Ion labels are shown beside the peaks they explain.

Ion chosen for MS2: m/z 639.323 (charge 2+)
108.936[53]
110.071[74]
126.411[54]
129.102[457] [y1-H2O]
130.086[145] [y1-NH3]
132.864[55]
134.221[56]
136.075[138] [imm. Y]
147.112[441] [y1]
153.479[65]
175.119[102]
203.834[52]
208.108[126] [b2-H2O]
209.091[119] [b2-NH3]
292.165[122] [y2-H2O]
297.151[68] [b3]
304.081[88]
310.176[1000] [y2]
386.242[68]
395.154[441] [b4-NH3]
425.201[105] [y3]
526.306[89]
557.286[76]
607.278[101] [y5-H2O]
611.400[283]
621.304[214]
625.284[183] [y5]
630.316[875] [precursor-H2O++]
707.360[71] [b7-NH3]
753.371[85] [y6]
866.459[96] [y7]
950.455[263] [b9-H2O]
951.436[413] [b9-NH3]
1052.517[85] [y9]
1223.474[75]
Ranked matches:
1) QPADLKAEDYK - 99%
Mods: none
Theoretical neutral mass: 1276.6299 Da
Matched intensity: 79%
Cleavages seen: 8 of 10
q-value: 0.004
Termini: one end was not made by the enzyme

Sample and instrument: The sample was sourced from Maribacter sp. MAR_2009_72. Sample conditions: strain: MAR_2009_72 (DSM 29384); material: cells; medium: HaHa_100V with 0.3 g/L casamino acids; treatment: galactose; dose: 2 g/L; time: harvest at OD600 0.25. Digestion was done with trypsin. Fragmentation by HCD; spectra measured on Q Exactive HF.